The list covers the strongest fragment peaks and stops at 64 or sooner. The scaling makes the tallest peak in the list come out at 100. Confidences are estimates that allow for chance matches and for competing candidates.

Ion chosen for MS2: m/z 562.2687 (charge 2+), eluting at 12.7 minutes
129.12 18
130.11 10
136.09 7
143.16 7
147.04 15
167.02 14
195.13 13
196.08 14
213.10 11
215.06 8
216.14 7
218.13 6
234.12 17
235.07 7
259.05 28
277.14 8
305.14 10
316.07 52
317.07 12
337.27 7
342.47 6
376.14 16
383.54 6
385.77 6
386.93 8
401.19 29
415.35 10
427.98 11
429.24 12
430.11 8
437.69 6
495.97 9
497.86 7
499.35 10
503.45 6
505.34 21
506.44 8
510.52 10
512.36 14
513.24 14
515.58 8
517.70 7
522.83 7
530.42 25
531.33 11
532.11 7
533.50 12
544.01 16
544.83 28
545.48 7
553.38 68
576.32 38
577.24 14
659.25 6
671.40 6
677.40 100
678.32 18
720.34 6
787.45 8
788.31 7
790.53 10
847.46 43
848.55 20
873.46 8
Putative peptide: EM(+15.99)GLTAEAASK
Assignment confidence: 0.99
Next best: none
Modifications: oxidation on M2; Elemental formula: C45H78N12O19S; Theoretical neutral mass: 1122.5227 Da; Precursor error: +0.1 ppm; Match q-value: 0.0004; Protein: Flavin reductase domain protein FMN-binding (Ccel_2225, B8I4R3); Position in protein: 96-106; Neutral mass: 1122.523 Da
Assigned peaks:
129.12 18 y1-H2O
130.11 10 unassigned
136.09 7 unassigned
143.16 7 unassigned
147.04 15 y1
167.02 14 unassigned
195.13 13 unassigned
196.08 14 unassigned
213.10 11 unassigned
215.06 8 unassigned
216.14 7 unassigned
218.13 6 unassigned
234.12 17 y2
235.07 7 unassigned
259.05 28 b2-H2O
277.14 8 b2
305.14 10 y3
316.07 52 b3-H2O
317.07 12 unassigned
337.27 7 unassigned
342.47 6 unassigned
376.14 16 y4
383.54 6 unassigned
385.77 6 unassigned
386.93 8 unassigned
401.19 29 unassigned
415.35 10 unassigned
427.98 11 unassigned
429.24 12 b4-H2O
430.11 8 unassigned
437.69 6 unassigned
495.97 9 unassigned
497.86 7 y10²⁺
499.35 10 unassigned
503.45 6 unassigned
505.34 21 y5
506.44 8 y5 iso1
510.52 10 unassigned
512.36 14 unassigned
513.24 14 unassigned
515.58 8 unassigned
517.70 7 unassigned
522.83 7 unassigned
530.42 25 unassigned
531.33 11 unassigned
532.11 7 unassigned
533.50 12 unassigned
544.01 16 unassigned
544.83 28 unassigned
545.48 7 unassigned
553.38 68 precursor-H2O²⁺
576.32 38 y6
577.24 14 y6 iso1
659.25 6 y7-H2O
671.40 6 unassigned
677.40 100 y7
678.32 18 y7 iso1
720.34 6 a7
787.45 8 unassigned
788.31 7 unassigned
790.53 10 y8
847.46 43 y9
848.55 20 y9 iso1
873.46 8 unassigned

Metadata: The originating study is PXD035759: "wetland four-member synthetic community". Conditions of this sample: organism: Ruminiclostridium cellulolyticum + Desulfovibrio vulgaris + Methanospirillum hungatei + Methanosaeta concilii; strain: H10 + Hildenborough + JF-1 + GP6; material: cells (quad-culture cell pellet); medium: modified VM medium with 10 g/L cellulose. Protein digestion was performed with trypsin. The instrument was LTQ Orbitrap Elite, and the fragmentation method was HCD. MS2 resolution: low (0.5 m/z tolerance).